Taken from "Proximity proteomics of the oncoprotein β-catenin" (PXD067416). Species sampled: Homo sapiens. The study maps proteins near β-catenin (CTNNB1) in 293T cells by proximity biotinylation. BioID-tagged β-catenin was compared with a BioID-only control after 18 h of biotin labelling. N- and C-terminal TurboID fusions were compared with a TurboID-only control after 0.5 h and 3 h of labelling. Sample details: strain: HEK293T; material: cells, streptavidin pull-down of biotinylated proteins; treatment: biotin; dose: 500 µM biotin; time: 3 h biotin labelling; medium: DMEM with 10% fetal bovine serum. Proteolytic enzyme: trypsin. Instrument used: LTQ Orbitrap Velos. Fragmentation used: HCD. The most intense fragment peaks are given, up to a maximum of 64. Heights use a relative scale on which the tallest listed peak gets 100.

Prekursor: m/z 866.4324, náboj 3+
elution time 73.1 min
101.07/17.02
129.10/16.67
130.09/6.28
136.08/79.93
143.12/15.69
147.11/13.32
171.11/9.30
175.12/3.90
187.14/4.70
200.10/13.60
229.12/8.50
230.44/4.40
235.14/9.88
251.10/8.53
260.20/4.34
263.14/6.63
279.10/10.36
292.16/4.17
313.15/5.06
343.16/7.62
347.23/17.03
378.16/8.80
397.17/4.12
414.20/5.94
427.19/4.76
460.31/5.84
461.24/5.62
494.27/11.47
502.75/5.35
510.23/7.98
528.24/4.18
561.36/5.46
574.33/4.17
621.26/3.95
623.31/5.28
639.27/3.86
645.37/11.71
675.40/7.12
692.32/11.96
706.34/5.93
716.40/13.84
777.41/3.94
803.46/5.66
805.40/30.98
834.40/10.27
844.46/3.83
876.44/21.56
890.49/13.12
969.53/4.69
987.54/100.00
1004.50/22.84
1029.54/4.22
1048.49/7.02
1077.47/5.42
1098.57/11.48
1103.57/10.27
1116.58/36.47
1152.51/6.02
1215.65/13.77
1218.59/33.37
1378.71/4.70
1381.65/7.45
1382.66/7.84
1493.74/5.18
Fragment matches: 101.07: immonium Q, 129.10: y1-H2O, 130.09: y1-NH3, 136.08: immonium Y, 143.12: a2, 147.11: y1, 171.11: b2, 200.10: internal AQ, 229.12: internal DI, 235.14: internal YV-CO, 251.10: internal DY-CO, 260.20: y2, 263.14: internal YV, 279.10: internal DY, 292.16: internal YK, 313.15: internal PSQ, 343.16: internal QVD, 347.23: y3, 378.16: internal VDY, 414.20: internal AQVD, 427.19: internal PSQN, 460.31: y4, 494.27: y9²⁺, 502.75: b9²⁺, 528.24: internal PSQNT, 561.36: y5, 675.40: y6, 692.32: b6, 777.41: a7, 803.46: y7, 805.40: b7, 876.44: b8, 890.49: y8, 969.53: y9-H2O, 987.54: y9, 1004.50: b9, 1098.57: y10-H2O, 1103.57: b10, 1116.58: y10, 1215.65: y11, 1218.59: b11, 1378.71: y12, 1381.65: b12, 1382.66: b12 M+1, 1493.74: y13
ID: GIYKDDIAQVDYVEPSQNTISLK via the M+1 peak - good
Modifications: none
Chemical formula: C115H182N28O40
Theoretical neutral mass: 2595.3068 Da
Intensity explained: 85%
Cleavages seen: 18 of 22
Protein: Transcription elongation factor SPT5 (SUPT5H, O00267)
Location: 284-306
Measured neutral mass: 2596.275 Da (M+1 peak)
Order taken from the database: G1-I2, Y3-D6